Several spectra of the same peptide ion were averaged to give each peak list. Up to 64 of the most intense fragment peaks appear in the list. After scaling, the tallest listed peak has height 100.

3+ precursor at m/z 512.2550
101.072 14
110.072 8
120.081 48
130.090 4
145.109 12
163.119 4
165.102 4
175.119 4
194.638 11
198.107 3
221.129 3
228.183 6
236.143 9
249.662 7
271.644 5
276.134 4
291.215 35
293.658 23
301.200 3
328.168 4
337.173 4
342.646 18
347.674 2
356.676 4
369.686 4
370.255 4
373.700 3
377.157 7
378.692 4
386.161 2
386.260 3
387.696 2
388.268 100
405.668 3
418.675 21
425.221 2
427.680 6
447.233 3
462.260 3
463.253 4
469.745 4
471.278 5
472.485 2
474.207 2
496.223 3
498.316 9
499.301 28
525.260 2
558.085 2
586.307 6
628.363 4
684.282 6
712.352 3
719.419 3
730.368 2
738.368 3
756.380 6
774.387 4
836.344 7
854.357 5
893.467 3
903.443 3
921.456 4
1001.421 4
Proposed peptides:
* (+144.10)-RTS(+79.97)DSTFQPK(+144.10) (0.65)
* (+144.10)-RT(+79.97)SDSTFQPK(+144.10) (0.30)
Protein match: Protein prune homolog 2 (Prune2, Q52KR3)
Position in protein: 694-703
Peak assignments under the best match:
m/z 291.22: y1
m/z 388.27: y2
m/z 194.64: y2(2+)
m/z 684.28: b4
m/z 342.65: b4(2+)
m/z 386.16: b5(2+)
m/z 370.26: y2-H2O
m/z 498.32: y3-H2O
m/z 499.30: y3-NH3
m/z 471.28: b3-H3PO4
m/z 236.14: b3-H3PO4(2+)
m/z 586.31: b4-H3PO4
m/z 293.66: b4-H3PO4(2+)
m/z 337.17: b5-H3PO4(2+)
m/z 377.16: b5-H2O(2+)
m/z 774.39: b6-H3PO4
m/z 854.36: b6-H2O
m/z 387.70: b6-H3PO4(2+)
m/z 427.68: b6-H2O(2+)
m/z 921.46: b7-H3PO4
m/z 1001.42: b7-H2O
m/z 525.26: b8-H3PO4(2+)
m/z 276.13: internal FQ
m/z 101.07: imm(Q)
m/z 120.08: imm(F)
m/z 145.11: tag ion

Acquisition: In terms of species, the sample is from Mus musculus. The data were collected using HCD fragmentation.